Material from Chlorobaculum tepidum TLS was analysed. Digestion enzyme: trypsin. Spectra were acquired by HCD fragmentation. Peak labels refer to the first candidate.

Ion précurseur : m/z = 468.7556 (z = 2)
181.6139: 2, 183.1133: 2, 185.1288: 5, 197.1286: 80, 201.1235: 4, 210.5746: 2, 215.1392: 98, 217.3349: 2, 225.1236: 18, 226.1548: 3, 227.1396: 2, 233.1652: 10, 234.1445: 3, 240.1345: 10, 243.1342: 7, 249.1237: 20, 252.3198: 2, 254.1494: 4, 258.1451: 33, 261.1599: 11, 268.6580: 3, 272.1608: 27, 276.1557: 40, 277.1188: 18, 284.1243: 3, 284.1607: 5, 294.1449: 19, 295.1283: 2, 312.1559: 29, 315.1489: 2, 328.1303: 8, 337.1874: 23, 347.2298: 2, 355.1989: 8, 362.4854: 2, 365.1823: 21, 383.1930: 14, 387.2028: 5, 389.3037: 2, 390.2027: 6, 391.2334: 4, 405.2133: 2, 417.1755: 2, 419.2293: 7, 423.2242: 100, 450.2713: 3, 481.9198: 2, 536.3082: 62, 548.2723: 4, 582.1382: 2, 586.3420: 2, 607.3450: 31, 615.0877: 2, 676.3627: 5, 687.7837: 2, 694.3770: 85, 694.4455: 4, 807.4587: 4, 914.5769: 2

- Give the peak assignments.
  y2 (276.1557), y3 (423.2242), y4 (536.3082), y4(2+) (268.6580), y5 (607.3450), y6 (694.3770), y7 (807.4587), b2 (243.1342), y2-H2O (258.1451), y3-H2O (405.2133), y6-H2O (676.3627), b2-H2O (225.1236), b3-H2O (312.1559), b4-H2O (383.1930), a2 (215.1392), int. LS-H2O (183.1133), int. AI (185.1288), int. LS (201.1235), int. IF-CO (233.1652), int. FE-CO (249.1237), int. LSA-H2O (254.1494), int. IF (261.1599), int. LSA (272.1608), int. FE (277.1188), int. IFE (390.2027), int. SAIF (419.2293)

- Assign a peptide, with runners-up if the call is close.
  ELSAIFEK
Estimated probability: 99%

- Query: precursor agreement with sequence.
  The deviation from the calculated m/z of 468.7555 is +0.3 ppm.

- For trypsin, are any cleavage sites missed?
  No missed cleavages.

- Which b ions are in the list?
  b2.

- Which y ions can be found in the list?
  y2, y3, y4, y5, y6 and y7.